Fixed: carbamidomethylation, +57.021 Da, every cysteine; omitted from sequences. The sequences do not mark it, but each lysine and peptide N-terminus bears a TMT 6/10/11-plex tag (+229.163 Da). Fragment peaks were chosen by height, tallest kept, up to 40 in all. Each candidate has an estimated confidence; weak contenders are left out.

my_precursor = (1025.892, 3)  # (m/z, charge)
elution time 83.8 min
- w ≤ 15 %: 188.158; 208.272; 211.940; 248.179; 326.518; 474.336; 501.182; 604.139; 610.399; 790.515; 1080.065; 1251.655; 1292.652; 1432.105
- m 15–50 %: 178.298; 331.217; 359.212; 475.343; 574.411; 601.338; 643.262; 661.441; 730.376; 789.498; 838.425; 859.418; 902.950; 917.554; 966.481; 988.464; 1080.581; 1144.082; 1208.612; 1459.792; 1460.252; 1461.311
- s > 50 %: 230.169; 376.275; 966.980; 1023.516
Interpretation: ELEEEEAEKEEQ[Deamidated]LLQQSVVK
How sure: tentative
Other possibilities: ELEEEEAEKEEQLLQQSVVK picked at isotope +1 - speculative
Either deamidation, or the instrument picked a heavier isotope.
Precursor neutral mass: 3074.654 Da
Peak identities for the leading candidate:
tag ion 230.169
a1 331.217
b1 359.212
y1 376.275
y2 475.343
y3 574.411
b3 601.338
y4 661.441
b4 730.376
y5 789.498
b5 859.418
y6 917.554
b12 2+ 966.980
b6 988.464
b13 2+ 1023.516
b14 2+ 1080.065
b15 2+ 1144.082
b18-NH3 2+ 1292.652

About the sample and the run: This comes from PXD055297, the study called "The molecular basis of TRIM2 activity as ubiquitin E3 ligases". Species listed for the study: Homo sapiens and Mus musculus. Recorded for this sample: method: TMT isobaric labelling, high pH reversed-phase fractionation, nanoLC-MS/MS DDA; fraction: fraction 7. The digestion used trypsin. The experiment used HCD for fragmentation.